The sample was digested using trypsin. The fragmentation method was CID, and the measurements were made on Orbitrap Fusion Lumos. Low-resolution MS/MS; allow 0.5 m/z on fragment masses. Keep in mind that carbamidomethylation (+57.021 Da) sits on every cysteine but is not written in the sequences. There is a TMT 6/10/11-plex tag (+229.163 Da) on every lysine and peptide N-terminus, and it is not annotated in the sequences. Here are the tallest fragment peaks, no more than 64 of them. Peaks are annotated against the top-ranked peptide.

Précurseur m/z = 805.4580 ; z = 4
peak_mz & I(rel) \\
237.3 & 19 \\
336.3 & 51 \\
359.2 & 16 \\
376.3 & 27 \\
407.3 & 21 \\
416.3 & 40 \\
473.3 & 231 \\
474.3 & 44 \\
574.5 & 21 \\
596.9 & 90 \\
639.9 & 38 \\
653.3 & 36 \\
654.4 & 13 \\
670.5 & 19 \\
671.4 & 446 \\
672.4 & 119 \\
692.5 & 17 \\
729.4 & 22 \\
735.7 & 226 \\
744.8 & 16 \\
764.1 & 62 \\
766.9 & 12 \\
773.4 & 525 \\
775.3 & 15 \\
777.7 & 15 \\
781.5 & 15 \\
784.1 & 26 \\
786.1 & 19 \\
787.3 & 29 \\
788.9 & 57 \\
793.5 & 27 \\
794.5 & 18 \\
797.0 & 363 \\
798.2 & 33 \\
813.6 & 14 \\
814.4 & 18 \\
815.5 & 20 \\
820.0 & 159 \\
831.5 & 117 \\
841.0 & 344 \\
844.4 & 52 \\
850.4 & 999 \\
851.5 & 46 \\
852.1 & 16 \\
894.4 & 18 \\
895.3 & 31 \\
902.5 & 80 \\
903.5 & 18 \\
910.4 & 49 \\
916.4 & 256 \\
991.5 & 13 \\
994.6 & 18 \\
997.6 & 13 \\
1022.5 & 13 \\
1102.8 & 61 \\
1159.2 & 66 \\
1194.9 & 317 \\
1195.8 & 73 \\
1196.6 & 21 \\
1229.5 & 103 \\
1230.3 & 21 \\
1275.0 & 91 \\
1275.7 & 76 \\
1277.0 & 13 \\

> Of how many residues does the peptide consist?
The peptide has 21 residues.

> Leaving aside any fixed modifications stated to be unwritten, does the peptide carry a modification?
Modifications to report: none.

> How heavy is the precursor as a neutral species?
M = (m/z − 1.00728) × 4 = 3217.803 Da.

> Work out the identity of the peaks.
y1+ = 376.3, y2+ = 473.3, y3+ = 574.5, y4+ = 671.4, y4++ = 336.3, y5+ = 831.5, y5++ = 416.3, y6+ = 902.5, b10+++ = 596.9, b14++ = 1102.8, b14+++ = 735.7, b15++ = 1159.2, b15+++ = 773.4, b16++ = 1194.9, b16+++ = 797.0, b17++ = 1275.0, b17+++ = 850.4, b19+++ = 916.4, y2+ 13C = 474.3, y6+ 13C = 903.5

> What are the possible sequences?
KLQELSSKADEASELACPTPK (99%)

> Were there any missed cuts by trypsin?
2, after K1 and K8.

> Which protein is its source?
Fatty acid synthase (FASN, P49327), residues 2186 to 2206.